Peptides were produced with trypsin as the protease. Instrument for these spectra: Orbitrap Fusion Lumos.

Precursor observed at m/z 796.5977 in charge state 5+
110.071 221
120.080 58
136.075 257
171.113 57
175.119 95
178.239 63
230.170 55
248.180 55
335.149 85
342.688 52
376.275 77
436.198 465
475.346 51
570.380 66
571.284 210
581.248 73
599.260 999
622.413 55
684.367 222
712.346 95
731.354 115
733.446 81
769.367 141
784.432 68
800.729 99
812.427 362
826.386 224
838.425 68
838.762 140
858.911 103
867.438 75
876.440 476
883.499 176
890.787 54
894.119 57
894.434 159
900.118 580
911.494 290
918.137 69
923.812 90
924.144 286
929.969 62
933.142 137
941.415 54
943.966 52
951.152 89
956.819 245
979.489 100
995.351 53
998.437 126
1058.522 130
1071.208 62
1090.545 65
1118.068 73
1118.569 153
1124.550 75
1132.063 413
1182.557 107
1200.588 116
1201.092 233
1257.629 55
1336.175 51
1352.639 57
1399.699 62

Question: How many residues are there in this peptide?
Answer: Residue count: 36.

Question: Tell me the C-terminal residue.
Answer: Arginine (R)

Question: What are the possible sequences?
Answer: RGEEVLQVPMSSTSPDRVFFHLNAVALGDGGLYTC(+57.02)R
P(correct): 0.99

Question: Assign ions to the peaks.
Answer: imm(H) 110.071, imm(F) 120.080, imm(Y) 136.075, AV internal 171.113, y1 175.119, y2 335.149, b6++ 342.688, y3 436.198, b5 571.284, y4-H2O 581.248, y4 599.260, b6 684.367, y5 712.346, y6 769.367, a7 784.432, b21+++ 800.729, b7 812.427, y7 826.386, b22+++ 838.425, b22+++ isotope 838.762, b23+++ 876.440, a8 883.499, b24+++ 900.118, b8 911.494, b25+++ 933.142, y8 941.415, b26+++ 956.819, y9 998.437, b19++ 1058.522, b20++ 1132.063, y11 1182.557, b21++ 1200.588, b21++ isotope 1201.092

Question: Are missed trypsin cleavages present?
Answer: 2 missed, following R1 and R17.

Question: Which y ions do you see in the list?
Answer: y1, y2, y3, y4, y5, y6, y7, y8, y9 and y11.

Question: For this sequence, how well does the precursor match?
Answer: m/z calculated: 796.5976. Resulting error: +0.1 ppm.

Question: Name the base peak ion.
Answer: mz=599.260; ion=y4; description=the last 4 residues (YTCR), charge 1+